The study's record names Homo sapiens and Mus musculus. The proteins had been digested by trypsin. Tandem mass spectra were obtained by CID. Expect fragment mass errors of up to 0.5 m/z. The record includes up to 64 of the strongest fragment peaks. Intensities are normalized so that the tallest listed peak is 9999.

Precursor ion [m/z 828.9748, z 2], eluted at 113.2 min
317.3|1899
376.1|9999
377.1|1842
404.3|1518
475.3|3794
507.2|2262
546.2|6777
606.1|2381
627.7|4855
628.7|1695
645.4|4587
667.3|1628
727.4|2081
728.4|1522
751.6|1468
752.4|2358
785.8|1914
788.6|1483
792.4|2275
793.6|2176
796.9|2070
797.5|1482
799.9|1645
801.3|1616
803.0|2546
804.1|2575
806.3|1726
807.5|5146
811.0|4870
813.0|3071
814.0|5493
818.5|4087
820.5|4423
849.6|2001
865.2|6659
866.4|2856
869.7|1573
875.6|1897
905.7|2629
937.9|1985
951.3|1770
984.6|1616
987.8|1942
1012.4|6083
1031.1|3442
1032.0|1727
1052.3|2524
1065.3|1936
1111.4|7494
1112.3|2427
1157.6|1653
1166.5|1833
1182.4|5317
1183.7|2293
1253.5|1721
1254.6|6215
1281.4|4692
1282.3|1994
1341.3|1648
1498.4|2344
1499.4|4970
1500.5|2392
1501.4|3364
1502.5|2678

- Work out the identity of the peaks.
  475.3 y2 +VK(tmt), 546.2 y3 +A, 645.4 y4 +V, 792.4 y5 +F, 1065.3 y7 +C(cam)L, 1166.5 y8 +T, 1253.5 y9 +S, 627.7 y9^2, 404.3 b2 +(tmt)-SS, 865.2 b6, 1012.4 b7 +F, 1111.4 b8 +V, 1182.4 b9 +A, 1281.4 b10 +V, 376.1 y1 or a2, 866.4 b6+i, 1112.3 b8+i, 1282.3 b10+i

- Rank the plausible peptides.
  1) (tmt)-SSSTC(cam)LFVAVK(tmt) - very high, 99%